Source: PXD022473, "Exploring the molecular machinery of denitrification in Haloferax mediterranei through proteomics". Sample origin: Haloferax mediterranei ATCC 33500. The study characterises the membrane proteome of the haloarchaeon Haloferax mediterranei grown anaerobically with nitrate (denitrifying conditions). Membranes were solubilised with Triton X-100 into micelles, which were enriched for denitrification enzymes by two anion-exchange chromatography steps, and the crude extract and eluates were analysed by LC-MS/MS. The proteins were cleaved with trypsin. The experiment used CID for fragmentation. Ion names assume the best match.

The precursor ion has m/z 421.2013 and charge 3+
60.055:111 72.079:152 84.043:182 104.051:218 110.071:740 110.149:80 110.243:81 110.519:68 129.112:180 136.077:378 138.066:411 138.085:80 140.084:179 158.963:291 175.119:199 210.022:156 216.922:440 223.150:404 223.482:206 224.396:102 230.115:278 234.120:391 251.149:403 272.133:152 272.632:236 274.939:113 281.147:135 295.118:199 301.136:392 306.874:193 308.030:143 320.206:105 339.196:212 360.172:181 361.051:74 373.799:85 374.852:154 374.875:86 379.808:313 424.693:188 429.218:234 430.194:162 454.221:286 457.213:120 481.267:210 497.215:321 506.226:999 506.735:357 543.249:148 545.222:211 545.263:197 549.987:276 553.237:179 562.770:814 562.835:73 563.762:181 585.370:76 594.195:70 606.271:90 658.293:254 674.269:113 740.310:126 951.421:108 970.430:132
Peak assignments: 175.119 is y1+ +R; 360.172 is y6++; 424.693 is y7++ +E; 506.226 is y8++ +Y; 562.770 is y9++ +L; 251.149 is b2+ +HL; 543.249 is b4+ +YE; 272.133 is b4++; 429.218 is y3-NH3+; 272.632 is y4-NH3++; 301.136 is y5-NH3++; 497.215 is y8-H2O++; 84.043 is immonium E-H2O; 110.071 is immonium H; 129.112 is immonium R; 136.077 is immonium Y
Leading candidate: HLYETGDRDR, high, 99%
Calculated mass: 1260.5847 Da | Precursor error: -2.1 ppm | Bonds covered: 5 of 9 | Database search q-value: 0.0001 | Protein: Malate dehydrogenase (mdhA, I3R8Y0) | Position in protein: 129-138 | Species: Haloferax mediterranei | Neutral mass: 1260.582 Da | Order taken from the database: T5-D9